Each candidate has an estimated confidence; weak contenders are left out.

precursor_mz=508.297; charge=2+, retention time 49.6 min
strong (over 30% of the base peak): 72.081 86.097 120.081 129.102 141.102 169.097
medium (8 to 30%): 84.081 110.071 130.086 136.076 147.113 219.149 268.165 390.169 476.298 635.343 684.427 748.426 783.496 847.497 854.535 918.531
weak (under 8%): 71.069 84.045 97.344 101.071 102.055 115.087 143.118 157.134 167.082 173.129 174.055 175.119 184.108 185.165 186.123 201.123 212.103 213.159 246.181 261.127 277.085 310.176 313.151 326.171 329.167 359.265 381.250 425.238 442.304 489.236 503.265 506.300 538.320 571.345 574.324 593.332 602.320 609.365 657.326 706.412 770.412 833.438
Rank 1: PAVLEM[Oxidation]LVK
How sure: 0.99
Modifications: oxidation on M6
Chemical formula: C46H82N10O13S
Calculated monoisotopic mass: 1014.5784 Da
Cleavages seen: 8 of 8
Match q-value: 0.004
Precursor neutral mass: 1014.579 Da
Peptide ends: one end was not made by the enzyme
Residues whose order the peaks leave open: none
Fragment matches: 147.113: y1, 246.181: y2, 359.265: y3, 506.300: y4, 635.343: y5, 748.426: y6, 847.497: y7, 918.531: y8, 169.097: b2, 268.165: b3, 381.250: b4, 657.326: b6, 770.412: b7, 129.102: y1-18, 130.086: y1-17, 442.304: y4-64, 571.345: y5-64, 684.427: y6-64, 783.496: y7-64, 854.535: y8-64, 593.332: b6-64, 706.412: b7-64, 141.102: a2, 476.298: prec-64^2, 185.165: internal VL-28, 213.159: internal VL, 261.127: internal M[Oxidation]L, 277.085: internal EM[Oxidation], 390.169: internal LEM[Oxidation], 489.236: internal VLEM[Oxidation], 72.081: immonium V, 84.045: immonium E-18, 84.081: immonium K-17, 86.097: immonium L/I, 102.055: immonium E

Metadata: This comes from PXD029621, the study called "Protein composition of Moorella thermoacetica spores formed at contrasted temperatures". The sample comes from Moorella thermoacetica ATCC 39073. Experimental condition: strain: ATCC 39073; material: spores; treatment: sporulation at 55 °C; medium: meat liver agar; extract: total spore protein extract. Proteolytic enzyme: trypsin. Measured on Exactive Plus (HCD).